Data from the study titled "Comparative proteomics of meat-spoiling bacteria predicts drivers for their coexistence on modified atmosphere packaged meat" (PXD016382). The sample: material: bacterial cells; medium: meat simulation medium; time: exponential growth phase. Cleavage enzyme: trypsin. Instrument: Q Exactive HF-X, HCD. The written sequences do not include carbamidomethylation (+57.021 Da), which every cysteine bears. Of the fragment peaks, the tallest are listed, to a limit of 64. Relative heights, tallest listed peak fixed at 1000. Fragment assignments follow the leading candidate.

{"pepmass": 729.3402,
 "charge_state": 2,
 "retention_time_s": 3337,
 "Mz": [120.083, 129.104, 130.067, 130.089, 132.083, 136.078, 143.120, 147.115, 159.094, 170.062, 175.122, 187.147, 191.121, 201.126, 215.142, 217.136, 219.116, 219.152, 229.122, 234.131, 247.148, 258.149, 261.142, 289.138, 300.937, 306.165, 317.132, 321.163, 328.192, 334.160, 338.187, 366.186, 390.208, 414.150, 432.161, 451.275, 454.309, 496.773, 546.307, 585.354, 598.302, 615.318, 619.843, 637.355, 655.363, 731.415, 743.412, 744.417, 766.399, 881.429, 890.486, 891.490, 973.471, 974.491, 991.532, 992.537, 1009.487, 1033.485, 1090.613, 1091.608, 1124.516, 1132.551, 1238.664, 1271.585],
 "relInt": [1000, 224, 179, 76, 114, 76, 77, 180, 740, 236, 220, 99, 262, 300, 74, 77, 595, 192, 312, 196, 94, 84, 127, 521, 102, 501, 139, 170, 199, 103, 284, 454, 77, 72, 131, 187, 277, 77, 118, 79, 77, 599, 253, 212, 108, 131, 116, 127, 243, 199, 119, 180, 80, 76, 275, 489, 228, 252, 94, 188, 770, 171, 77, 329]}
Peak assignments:
120.083  immonium F
1124.516  y8
159.094  immonium W
306.165  a2
1271.585  y9
338.187  y2
766.399  y5
1009.487  y7
175.122  y1
637.355  y4
881.429  y6
451.275  y3
321.163  y2-17
334.160  b2
136.078  immonium Y
Rank 1: WFDQDEWIYR - 99%
Mods: none | Chemical formula: C70H88N16O19 | Theoretical neutral mass: 1456.6412 Da | Error: +16.9 ppm | Share of listed intensity explained: 36% | Bonds covered: 9 of 9 | Protein's organism: Brochothrix thermosphacta